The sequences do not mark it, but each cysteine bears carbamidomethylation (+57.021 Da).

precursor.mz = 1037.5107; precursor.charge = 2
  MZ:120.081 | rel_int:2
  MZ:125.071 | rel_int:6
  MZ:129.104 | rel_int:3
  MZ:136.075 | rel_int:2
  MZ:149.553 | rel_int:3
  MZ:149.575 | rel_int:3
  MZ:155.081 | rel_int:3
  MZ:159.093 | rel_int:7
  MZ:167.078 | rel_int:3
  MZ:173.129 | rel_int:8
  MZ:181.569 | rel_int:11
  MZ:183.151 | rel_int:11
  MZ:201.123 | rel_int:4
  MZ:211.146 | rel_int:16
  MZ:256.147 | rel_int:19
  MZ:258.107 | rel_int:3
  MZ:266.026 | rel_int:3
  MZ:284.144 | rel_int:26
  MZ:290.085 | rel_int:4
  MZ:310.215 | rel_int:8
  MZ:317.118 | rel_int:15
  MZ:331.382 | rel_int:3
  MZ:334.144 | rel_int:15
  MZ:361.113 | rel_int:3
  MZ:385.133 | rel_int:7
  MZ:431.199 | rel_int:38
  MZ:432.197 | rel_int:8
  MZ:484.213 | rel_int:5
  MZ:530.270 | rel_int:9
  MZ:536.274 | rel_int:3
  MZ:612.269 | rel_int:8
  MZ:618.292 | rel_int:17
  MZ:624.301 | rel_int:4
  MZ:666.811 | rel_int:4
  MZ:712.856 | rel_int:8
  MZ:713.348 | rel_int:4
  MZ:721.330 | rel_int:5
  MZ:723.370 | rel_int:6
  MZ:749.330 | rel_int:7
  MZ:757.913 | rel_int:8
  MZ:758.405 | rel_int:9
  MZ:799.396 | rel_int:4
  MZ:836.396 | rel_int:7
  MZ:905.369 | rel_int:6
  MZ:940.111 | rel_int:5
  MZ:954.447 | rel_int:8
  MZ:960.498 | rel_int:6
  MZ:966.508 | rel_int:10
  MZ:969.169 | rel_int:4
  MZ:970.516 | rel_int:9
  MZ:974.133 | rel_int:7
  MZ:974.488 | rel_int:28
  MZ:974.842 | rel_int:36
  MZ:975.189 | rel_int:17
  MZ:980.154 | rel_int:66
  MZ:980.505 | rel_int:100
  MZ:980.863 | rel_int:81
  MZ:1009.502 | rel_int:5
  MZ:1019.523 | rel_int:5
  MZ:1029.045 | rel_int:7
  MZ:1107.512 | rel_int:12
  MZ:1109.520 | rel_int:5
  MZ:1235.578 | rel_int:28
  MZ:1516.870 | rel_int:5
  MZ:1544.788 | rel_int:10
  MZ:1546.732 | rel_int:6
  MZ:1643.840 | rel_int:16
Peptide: SCHVQHSSLAQPLVVPWE
Certainty: 90%
Next best: n/a
Precursor error: -1.6 ppm | Share of listed intensity explained: 24% | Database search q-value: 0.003 | Protein: Zinc-alpha-2-glycoprotein (AZGP1, P25311) | Order taken from the database: S1-H3, V4-Q5, S7-A10, W17-E18
Matched peaks:
* 334.144 = y2
* 431.199 = y3
* 530.270 = y4
* 385.133 = b3
* 612.269 = b5
* 749.330 = b6
* 1107.512 = b10
* 1235.578 = b11
* 618.292 = b11(2+)
* 666.811 = b12(2+)
* 723.370 = b13(2+)
* 1544.788 = b14
* 1643.840 = b15
* 905.369 = b8-18
* 721.330 = a6
* 310.215 = int PLV
* 159.093 = immonium W

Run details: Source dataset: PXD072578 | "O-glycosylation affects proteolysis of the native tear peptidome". Sample species: Homo sapiens. Endogenous (native) tear fluid peptides were profiled to characterise circulating O-glycopeptides and how O-glycan proximity affects proteolytic cleavage. Tear fluid from two individual donors and one pooled sample was analysed label-free without enzymatic digestion. Conditions of this sample: material: tear fluid; extract: endogenous peptides (10 kDa filtrate). Keep in mind that nobody digested this sample with a protease before measuring it. These are HCD spectra acquired on Orbitrap Eclipse.